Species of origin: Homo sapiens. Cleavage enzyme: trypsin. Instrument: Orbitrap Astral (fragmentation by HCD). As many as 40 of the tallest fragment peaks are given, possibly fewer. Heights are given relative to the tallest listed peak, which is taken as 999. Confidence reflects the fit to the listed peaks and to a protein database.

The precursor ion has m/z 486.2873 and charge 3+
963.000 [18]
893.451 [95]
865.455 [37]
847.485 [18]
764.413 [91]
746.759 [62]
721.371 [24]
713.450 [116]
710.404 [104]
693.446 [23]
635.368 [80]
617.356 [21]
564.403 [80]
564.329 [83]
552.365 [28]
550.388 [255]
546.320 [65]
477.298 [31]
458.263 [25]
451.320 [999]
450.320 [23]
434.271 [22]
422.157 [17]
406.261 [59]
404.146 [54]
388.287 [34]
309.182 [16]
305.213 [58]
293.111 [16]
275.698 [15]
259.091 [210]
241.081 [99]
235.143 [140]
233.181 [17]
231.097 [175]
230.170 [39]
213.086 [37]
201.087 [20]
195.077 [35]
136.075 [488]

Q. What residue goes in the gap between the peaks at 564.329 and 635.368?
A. The spacing comes out at 71.039. That corresponds to alanine (A), residue mass 71.037.

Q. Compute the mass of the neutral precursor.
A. 1455.840 Da, which is the difference m/z − 1.00728 multiplied by 3.

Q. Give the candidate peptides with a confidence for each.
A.
* [TMTpro]-TASAEEIK[TMTpro] (firm)

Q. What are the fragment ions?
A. 451.320 -> y1 | 564.403 -> y2 | 693.446 -> y3 | 406.261 -> b1 | 477.298 -> b2 | 564.329 -> b3 | 635.368 -> b4 | 764.413 -> b5 | 893.451 -> b6 | 546.320 -> b3-H2O | 617.356 -> b4-H2O | 865.455 -> a6 | 201.087 -> internal-AE | 231.097 -> internal-EE-CO | 241.081 -> internal-EE-H2O | 259.091 -> internal-EE | 305.213 -> whole tag

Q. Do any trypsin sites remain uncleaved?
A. Zero missed sites.

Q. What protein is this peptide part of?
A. Phospholipase A-2-activating protein (PLAA, Q9Y263), residues 304 to 311.

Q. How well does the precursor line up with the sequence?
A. From the calculated m/z, 486.2883, an error of -2.0 ppm follows.